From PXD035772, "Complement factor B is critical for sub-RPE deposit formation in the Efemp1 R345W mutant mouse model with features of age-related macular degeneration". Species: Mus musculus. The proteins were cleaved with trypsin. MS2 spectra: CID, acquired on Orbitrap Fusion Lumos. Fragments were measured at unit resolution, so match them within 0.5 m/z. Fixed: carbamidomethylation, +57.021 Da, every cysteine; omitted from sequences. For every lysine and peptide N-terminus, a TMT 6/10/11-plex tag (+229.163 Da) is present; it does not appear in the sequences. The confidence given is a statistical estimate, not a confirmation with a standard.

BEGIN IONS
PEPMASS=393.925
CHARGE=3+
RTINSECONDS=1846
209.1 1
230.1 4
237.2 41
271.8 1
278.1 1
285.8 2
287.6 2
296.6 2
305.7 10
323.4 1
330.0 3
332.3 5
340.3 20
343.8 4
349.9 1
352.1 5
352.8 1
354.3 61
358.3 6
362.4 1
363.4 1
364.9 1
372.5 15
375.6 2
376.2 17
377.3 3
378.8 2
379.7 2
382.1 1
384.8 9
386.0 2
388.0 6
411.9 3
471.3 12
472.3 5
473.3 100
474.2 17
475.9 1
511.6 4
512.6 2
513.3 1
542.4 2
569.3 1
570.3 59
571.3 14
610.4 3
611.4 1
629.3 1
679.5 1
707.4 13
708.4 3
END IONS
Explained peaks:
m/z 376.2: y1 +K
m/z 473.3: y2 +P
m/z 610.4: y3 +H
m/z 305.7: y3++
m/z 411.9: y5++ +LV
m/z 471.3: b3 +GAL
m/z 570.3: b4 +V
m/z 707.4: b5 +H
m/z 354.3: b5++
m/z 237.2: y4+++ or y2++
m/z 377.3: y1 isotope
m/z 472.3: b3 isotope
m/z 474.2: y2 isotope
m/z 571.3: b4 isotope
m/z 611.4: y3 isotope
m/z 708.4: b5 isotope
Best hit: GALVHPK
Estimated probability: 99%
Competing matches: nothing close
Calculated monoisotopic mass: 1178.7541 Da; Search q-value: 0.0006; Protein match: Pericentrin (Pcnt, P48725); Species: Mus musculus; Precursor neutral mass: 1178.753 Da